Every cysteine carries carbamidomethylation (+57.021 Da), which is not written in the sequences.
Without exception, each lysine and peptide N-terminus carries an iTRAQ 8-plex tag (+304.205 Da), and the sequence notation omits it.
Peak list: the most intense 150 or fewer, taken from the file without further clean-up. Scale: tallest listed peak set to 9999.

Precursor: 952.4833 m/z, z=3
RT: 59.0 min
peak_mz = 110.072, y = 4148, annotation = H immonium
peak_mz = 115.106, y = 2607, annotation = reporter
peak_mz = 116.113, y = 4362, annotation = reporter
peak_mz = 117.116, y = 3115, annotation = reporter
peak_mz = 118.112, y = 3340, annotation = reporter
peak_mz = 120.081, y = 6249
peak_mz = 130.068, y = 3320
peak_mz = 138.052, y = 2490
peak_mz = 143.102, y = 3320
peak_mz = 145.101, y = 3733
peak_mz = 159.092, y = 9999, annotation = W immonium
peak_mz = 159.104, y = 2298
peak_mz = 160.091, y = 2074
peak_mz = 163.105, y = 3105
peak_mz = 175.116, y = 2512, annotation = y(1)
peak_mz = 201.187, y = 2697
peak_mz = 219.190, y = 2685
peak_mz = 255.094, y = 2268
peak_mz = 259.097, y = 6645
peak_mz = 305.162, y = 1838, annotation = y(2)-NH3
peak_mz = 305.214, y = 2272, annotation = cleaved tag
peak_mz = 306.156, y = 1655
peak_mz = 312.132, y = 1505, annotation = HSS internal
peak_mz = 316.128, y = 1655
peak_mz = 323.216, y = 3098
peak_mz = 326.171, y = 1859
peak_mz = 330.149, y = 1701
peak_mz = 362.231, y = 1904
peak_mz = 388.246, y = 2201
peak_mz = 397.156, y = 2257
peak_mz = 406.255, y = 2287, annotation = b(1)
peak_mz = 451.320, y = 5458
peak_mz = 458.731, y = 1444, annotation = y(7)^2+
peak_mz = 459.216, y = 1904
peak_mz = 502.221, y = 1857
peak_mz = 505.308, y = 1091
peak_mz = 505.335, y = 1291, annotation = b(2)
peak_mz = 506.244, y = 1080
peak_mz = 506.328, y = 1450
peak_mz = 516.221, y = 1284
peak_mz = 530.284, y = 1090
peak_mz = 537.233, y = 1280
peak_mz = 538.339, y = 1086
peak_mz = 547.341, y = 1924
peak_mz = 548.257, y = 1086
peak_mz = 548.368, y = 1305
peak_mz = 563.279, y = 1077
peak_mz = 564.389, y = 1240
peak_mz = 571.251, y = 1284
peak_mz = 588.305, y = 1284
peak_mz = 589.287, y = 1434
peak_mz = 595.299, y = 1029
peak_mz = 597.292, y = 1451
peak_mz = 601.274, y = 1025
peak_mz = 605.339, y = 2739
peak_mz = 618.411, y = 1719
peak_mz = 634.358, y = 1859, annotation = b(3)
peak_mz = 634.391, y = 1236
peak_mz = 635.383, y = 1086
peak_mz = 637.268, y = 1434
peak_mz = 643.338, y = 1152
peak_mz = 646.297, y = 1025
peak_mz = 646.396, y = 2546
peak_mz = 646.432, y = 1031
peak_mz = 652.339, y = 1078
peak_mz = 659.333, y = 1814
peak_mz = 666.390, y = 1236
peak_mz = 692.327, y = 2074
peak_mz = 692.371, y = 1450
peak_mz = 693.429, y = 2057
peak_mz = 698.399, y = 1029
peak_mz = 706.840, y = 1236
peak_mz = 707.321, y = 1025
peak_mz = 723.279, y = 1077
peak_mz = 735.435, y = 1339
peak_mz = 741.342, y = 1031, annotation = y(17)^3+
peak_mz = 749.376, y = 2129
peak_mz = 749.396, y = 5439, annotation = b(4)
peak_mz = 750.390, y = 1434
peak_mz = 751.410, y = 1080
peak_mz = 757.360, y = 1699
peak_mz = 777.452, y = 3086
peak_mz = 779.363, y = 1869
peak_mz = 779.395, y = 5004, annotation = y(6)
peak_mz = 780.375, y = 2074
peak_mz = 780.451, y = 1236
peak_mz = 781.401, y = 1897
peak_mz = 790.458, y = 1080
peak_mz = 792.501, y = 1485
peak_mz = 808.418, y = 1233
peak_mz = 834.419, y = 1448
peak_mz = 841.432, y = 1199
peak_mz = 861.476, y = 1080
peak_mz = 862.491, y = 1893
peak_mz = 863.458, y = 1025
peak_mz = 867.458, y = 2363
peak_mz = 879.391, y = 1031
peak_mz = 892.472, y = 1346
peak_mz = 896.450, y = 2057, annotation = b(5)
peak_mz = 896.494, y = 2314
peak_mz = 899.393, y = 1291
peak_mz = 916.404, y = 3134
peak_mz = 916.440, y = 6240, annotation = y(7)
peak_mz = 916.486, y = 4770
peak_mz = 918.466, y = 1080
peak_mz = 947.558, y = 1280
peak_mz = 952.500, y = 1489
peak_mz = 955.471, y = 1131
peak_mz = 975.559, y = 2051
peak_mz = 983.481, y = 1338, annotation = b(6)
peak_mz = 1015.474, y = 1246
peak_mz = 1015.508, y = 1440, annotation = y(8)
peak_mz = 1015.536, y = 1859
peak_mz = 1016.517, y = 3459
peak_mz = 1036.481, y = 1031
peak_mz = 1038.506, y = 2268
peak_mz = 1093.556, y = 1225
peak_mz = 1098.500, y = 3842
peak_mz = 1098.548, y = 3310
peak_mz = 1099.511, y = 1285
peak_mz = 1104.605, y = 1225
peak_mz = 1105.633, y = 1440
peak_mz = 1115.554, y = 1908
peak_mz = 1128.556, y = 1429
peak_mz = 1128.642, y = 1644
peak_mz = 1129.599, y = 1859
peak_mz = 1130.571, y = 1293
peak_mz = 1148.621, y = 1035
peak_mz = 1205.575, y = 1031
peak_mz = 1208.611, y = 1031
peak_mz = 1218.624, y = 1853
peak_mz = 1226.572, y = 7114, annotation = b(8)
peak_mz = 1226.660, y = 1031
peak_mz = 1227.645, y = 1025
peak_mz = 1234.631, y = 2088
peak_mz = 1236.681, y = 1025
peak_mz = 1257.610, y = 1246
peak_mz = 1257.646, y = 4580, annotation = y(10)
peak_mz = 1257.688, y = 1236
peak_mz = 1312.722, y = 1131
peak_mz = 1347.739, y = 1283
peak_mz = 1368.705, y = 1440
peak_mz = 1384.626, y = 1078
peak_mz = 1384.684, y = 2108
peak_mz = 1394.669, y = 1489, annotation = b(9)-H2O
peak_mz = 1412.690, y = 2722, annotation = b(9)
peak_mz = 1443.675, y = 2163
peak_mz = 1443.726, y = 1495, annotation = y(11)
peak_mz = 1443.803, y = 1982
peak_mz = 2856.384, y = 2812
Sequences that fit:
* TVEDFSDQWWELVHSSPWFR | 99%
Molecular formula: C127[13C]7H183N32[15N]O37 | Mass error: +21.8 ppm | Backbone bonds with an ion: 13 of 19 | Taxon: Arachis hypogaea | Observed mass: 2854.428 Da | Stretches of unproven order: D7-Q8, E11-L12, S15-F19

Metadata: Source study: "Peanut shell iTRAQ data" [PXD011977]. Species: Arachis hypogaea. Sample conditions: run type: fraction series; material: shell; extract: high-pH reversed-phase peptide fraction; itraq channels: mixed treatment conditions. Proteins were proteolysed with trypsin. The mass spectrometer was TripleTOF 5600.